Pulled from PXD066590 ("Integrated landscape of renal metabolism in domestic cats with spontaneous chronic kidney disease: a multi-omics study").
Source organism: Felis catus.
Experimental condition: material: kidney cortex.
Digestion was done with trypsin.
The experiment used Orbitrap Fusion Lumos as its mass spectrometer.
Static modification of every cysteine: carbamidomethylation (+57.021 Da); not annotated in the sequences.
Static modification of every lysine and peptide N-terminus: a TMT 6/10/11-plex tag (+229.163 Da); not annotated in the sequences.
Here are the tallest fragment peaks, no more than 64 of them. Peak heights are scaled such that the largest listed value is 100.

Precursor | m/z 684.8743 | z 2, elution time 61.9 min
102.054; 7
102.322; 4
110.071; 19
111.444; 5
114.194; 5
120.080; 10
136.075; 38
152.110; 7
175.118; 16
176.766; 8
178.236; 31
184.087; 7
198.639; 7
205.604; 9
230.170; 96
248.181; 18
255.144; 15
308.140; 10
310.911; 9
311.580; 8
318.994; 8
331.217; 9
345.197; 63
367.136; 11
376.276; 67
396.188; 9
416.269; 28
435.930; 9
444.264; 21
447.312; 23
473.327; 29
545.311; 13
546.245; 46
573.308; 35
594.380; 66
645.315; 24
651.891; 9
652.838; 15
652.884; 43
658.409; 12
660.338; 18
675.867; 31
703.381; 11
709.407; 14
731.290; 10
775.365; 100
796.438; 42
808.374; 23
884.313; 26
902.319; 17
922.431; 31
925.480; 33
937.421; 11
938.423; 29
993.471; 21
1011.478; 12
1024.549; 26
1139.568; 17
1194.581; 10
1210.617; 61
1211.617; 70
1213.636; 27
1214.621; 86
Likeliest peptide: DVESDFAK
Reliability: 0.99
Molecular formula: C55[13C]8H99N11[15N]2O20
Monoisotopic mass: 1367.7338 Da
Matched intensity: 47%
Bonds covered: 7 of 7
Organism: Felis catus
Order not shown by the fragments: none
Fragment matches:
775.365: b5
230.170: cleaved tag
376.276: y1
594.380: y3
345.197: b1
796.438: y5
573.308: b3
925.480: y6
922.431: b6
675.867: p-H2O 2+
416.269: a2
1024.549: y7
447.312: y2
993.471: b7
444.264: b2
660.338: b4
709.407: y4
545.311: a3
120.080: imm(F)
102.054: imm(E)